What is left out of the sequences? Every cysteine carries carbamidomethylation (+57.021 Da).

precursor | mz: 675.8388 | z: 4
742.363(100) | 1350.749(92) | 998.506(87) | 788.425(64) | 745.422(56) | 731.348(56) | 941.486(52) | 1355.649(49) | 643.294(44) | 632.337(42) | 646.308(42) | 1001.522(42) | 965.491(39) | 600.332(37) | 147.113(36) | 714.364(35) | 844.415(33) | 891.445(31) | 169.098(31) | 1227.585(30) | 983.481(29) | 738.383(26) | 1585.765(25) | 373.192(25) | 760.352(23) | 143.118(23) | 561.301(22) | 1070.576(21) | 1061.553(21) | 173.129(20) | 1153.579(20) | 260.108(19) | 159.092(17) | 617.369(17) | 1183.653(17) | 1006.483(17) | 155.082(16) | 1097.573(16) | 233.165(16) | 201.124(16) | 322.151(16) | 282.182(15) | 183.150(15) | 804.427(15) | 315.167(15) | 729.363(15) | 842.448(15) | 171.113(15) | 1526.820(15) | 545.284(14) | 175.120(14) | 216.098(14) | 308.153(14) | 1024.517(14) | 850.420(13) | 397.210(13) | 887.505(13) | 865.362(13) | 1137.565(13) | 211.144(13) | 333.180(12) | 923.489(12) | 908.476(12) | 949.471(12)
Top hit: YRGEHVPGSPFQFTVGPLGEGGFHK
How sure: 99%
Could also be: none in contention
Modified residues: none
Theoretical neutral mass: 2699.3245 Da
Matched intensity: 34%
Protein match: Filamin-C isoform X1 (flnca, A0AC58IZ27)
What each peak is: 147.11 is y1; 545.28 is y5; 731.35 is y7; 941.49 is y9; 998.51 is y10; 1097.57 is y11; 643.29 is b5; 322.15 is b5++; 742.36 is b6; 1227.59 is b11; 1355.65 is b12; 1153.58 is y22-H2O++; 1585.77 is b14-H2O; 714.36 is a6; 397.21 is PLGE internal

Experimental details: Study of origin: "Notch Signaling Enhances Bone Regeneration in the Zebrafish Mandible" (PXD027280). The biological material was derived from Danio rerio. Sample conditions: material: regenerating mandible tissue. Digestion: trypsin. Instrument of acquisition: Q Exactive HF. Note that fragments of known charge are reported as if singly charged.